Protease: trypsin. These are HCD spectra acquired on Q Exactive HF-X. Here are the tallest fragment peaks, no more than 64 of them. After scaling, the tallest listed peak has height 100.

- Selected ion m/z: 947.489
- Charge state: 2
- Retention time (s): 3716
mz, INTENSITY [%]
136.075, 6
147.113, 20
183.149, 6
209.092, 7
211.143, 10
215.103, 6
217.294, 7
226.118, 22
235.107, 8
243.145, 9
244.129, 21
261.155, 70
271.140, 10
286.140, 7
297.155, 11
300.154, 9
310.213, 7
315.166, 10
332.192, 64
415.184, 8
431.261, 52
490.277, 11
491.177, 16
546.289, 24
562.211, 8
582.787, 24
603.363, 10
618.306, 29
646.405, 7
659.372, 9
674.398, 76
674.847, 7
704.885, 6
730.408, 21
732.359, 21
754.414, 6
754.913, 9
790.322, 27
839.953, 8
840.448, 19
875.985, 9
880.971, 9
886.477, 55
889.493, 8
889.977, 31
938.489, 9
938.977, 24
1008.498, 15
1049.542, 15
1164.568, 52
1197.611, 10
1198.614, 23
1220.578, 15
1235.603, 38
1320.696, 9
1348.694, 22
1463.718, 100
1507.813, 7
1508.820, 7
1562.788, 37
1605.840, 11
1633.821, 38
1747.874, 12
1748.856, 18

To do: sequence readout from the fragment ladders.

The precursor m/z of 947.489 at charge 2+ translates to a neutral mass of 1892.963 Da.

y series, reading in from the C-terminus, initial value water plus a proton (19.018):
y1 147.113: +128.095 = K
y2 261.155: +114.042 = N
y3 332.192: +71.037 = A
y4 431.261: +99.069 = V
y5 546.289: +115.028 = D
y6 659.372: +113.083 = L/I
y7 730.408: +71.036 = A
y9 1008.498: +278.090 = a gap (could be D + Y, or F + M, or M + M(+15.99), in either order)
y11 1220.578: +212.080 = a gap (could be D + P, in either order)
Going from the last y ion to the whole peptide (MH+): 673.39 = a gap of unknown composition

From the N-terminus, the b series, with one proton (1.007) as its origin:
b2 235.107: +234.100 = a gap (could be A + Y, or F + S, or H + P, in either order)
b4 490.277: +255.170 = a gap (could be R + V, in either order)
b5 603.363: +113.086 = L/I
b6 674.398: +71.035 = A
b8 886.477: +212.079 = a gap (could be D + P, in either order)
b9 1049.542: +163.065 = Y
b10 1164.568: +115.026 = D
b11 1235.603: +71.035 = A
b12 1348.694: +113.091 = L/I
b13 1463.718: +115.024 = D
b14 1562.788: +99.070 = V
b15 1633.821: +71.033 = A
b16 1747.874: +114.053 = N
From the final b ion to the full peptide (MH+, water subtracted): 128.09 = K

Putting the steps together: (234.100 Da)(255.170 Da)LA(212.079 Da)YDALDVANK. This is not a full sequence. L is written for L/I.

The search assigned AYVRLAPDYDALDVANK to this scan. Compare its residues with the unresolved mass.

AY weighs 234.100, for the gap of 234.100.
VR weighs 255.170, for the gap of 255.170.
PD weighs 212.080, for the gap of 212.079.
Total: 1892.963 Da calculated, 1892.963 Da from the precursor.

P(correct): 0.99
Peak assignments: 147.113 is y1; 261.155 is y2; 332.192 is y3; 431.261 is y4; 546.289 is y5; 659.372 is y6; 730.408 is y7; 1008.498 is y9; 1220.578 is y11; 235.107 is b2; 490.277 is b4; 603.363 is b5; 674.398 is b6; 886.477 is b8; 1049.542 is b9; 1164.568 is b10; 582.787 is b10^2+; 1235.603 is b11; 618.306 is b11^2+; 1348.694 is b12; 674.847 is b12^2+; 1463.718 is b13; 732.359 is b13^2+; 1562.788 is b14; 1633.821 is b15; 1747.874 is b16; 243.145 is y2-H2O; 244.129 is y2-NH3; 315.166 is y3-NH3; 646.405 is a6; 1320.696 is a12; 938.489 is precursor-H2O^2+; 938.977 is precursor-NH3^2+; 215.103 is internal DV; 286.140 is internal DVA; 300.154 is internal DAL; 415.184 is internal DALD; 491.177 is internal PDYD; 562.211 is internal PDYDA; 136.075 is immonium Y